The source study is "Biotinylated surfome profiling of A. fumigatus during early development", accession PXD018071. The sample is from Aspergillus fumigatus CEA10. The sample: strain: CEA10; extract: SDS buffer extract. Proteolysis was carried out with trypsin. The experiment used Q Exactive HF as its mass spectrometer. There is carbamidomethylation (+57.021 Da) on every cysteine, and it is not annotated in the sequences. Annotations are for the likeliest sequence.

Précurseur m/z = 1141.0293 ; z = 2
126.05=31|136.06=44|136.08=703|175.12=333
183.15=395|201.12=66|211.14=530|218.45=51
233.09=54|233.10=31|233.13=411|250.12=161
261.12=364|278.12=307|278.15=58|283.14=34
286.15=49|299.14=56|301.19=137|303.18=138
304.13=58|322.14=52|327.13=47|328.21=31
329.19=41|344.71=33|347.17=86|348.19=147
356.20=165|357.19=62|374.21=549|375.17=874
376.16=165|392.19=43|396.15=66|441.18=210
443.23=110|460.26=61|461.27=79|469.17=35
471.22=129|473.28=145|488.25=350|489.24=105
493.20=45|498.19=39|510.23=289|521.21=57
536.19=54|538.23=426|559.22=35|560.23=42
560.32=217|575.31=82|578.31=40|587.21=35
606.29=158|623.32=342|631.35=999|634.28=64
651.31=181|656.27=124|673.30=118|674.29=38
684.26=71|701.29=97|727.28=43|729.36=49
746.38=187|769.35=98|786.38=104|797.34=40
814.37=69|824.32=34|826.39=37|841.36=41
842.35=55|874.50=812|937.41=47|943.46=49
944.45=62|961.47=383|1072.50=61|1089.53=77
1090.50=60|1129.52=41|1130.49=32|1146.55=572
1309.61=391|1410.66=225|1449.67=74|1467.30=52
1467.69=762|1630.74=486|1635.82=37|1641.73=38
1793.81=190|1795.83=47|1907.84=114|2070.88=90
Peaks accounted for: y(1) +R 175.12 | y(2) +Q 303.18 | y(4) +VA 473.28 | y(5) +S 560.32 | y(6) +A 631.35 | y(7) +D 746.38 | y(9) +SQ 961.47 | y(10) +Q 1089.53 | y(11) +G 1146.55 | y(12) +Y 1309.61 | y(13) +T 1410.66 | y(14) +G 1467.69 | y(15) +Y 1630.74 | y(16) +Y 1793.81 | b(2) +LP 211.14 | b(4) +YN 488.25 | b(5) +Y 651.31 | b(17) 1907.84 | y(2)-NH3 286.15 | y(3)-NH3 357.19 | y(7)-NH3 729.36 | y(9)-H2O 943.46 | y(9)-NH3 944.45 | y(10)-NH3 1072.50 | y(11)-NH3 1129.52 | y(14)-H2O 1449.67 | b(3)-H2O 356.20 | b(4)-NH3 471.22 | b(5)-NH3 634.28 | b(6)-NH3 797.34 | a(2) 183.15 | a(4) 460.26 | a(5) 623.32 | PY-CO internal 233.13 | YN-CO internal 250.12 | PY internal 261.12 | YN internal 278.12 | YY-CO internal 299.14 | YGT-H2O internal 304.13 | YGT internal 322.14 | YY internal 327.13 | PYN internal 375.17 | YNY internal 441.18 | PYNY internal 538.23 | PYNYY internal 701.29 | imm(Y) 136.08
Proposed sequence: LPYNYYGTYGQSQDASVAQR
Certainty: 99%
Lower-ranked matches: none in contention
Modified residues: none | Backbone bonds with an ion: 16 of 19 | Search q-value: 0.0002 | Stretches of unproven order: L1-P2, Y3-N4, S12-Q13